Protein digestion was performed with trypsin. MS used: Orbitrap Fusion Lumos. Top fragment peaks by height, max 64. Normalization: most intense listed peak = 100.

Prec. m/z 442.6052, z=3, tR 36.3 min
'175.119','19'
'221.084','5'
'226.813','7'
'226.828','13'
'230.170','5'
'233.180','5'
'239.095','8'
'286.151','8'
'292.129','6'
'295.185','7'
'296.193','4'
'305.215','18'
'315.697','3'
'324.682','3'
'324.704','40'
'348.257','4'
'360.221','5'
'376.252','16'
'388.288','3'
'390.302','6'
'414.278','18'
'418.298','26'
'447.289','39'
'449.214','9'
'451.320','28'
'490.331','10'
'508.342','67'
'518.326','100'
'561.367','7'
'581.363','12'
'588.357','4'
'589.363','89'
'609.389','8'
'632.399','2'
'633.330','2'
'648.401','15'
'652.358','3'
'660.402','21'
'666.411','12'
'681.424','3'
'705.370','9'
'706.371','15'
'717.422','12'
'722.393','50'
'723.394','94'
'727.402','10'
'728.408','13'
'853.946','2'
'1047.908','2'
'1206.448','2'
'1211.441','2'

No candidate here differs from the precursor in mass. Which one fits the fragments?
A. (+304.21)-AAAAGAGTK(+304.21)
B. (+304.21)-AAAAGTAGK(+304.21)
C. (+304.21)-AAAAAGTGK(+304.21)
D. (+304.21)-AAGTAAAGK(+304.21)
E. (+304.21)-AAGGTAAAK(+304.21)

Final answer: C, (+304.21)-AAAAAGTGK(+304.21).

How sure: confident, 99%
Explained peaks: 296.193 y3-H2O 2+ | 305.215 cleaved tag | 324.704 y4-H2O 2+ | 348.257 a1 | 360.221 y5-H2O 2+ | 376.252 b1 | 447.289 b2 | 451.320 y1 | 490.331 a3 | 508.342 y2 | 518.326 b3 | 561.367 a4 | 589.363 b4 | 609.389 y3 | 648.401 y4-H2O | 660.402 b5 | 666.411 y4 | 717.422 b6